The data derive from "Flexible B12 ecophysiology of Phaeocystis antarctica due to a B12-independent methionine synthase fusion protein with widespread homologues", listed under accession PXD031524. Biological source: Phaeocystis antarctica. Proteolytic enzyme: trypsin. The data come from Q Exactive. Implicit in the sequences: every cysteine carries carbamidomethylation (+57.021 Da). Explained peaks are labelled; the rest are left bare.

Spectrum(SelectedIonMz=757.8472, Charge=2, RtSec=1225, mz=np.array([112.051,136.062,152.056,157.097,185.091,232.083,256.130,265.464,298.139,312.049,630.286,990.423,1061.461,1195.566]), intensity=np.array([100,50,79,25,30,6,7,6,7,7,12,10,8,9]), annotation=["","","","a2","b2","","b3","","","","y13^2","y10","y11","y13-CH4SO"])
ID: SPAPTAGGAAGEM(ox)PER, highly likely, 90%
Chemical formula: C61H99N19O24S
Theoretical neutral mass: 1513.6831 Da
Error: -2.2 ppm
Intensity explained: 28%
Protein match: Uncharacterized protein (PANT1444_LOCUS5857, A0A6T7PVA0)
Location: 94-109
Organism: Phaeocystis antarctica
Order not fixed by the main ion series: S1-P2, P4-T5, G7-R16